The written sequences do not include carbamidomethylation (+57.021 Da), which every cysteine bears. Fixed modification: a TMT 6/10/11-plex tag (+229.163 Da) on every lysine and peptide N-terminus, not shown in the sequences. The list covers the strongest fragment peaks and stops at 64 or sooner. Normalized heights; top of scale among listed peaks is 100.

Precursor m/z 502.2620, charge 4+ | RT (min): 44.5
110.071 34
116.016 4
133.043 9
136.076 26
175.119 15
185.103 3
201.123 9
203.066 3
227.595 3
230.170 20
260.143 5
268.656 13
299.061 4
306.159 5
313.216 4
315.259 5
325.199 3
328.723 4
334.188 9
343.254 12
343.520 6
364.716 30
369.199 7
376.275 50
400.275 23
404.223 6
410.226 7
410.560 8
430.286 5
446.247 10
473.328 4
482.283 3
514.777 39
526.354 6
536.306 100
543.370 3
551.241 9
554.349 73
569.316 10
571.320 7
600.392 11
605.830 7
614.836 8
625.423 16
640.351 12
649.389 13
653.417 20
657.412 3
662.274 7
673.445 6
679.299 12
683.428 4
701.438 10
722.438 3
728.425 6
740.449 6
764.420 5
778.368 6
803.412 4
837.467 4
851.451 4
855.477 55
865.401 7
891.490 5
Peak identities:
y_1 +R 175.12
y_2 +M 306.16
y_4 +NM 551.24
y_5 +Q 679.30
y_6 +V 778.37
y_7 +S 865.40
b_4 728.43
b_4 2+ 364.72
b_5 +Y 891.49
b_5 2+ 446.25
b_6 2+ +H 514.78
b_6 3+ 343.52
b_7 2+ +I 571.32
b_8 2+ +S 614.84
b_8 3+ 410.23
y_5-NH3 662.27
b_8-H2O 2+ 605.83
imm H 110.07
imm Y 136.08
intact tag 230.17
b_8 3+ isotope 410.56
Suggested sequence: NRLDYHISVQNMMR
P(correct): 99%
Mods: only the fixed ones | Formula: C82[13C]4H141N26[15N]O24S2 | Error: +0.0 ppm | Matched intensity: 33% | Backbone bonds with an ion: 9 of 13 | From protein: ATP synthase peripheral stalk subunit b, mitochondrial (Atp5pb, Q9CQQ7) | Location: 195-208 | Protein's organism: Mus musculus
Probably co-isolated: LGPGVSDICK, 3+, precursor 501.96. Ions: y_1 376.28, b_2 400.28, y_2 536.31, b_4 554.35, y_3 649.39, b_5 653.42, b_6 740.45, y_4 764.42, y_5 851.45, b_7 855.48

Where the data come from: The sample derives from Mus musculus. The sample: strain: C57BL/6N; sex: male and female mixed in TMT set. Digested with trypsin. Acquisition details: instrument Orbitrap Exploris 240, fragmentation HCD.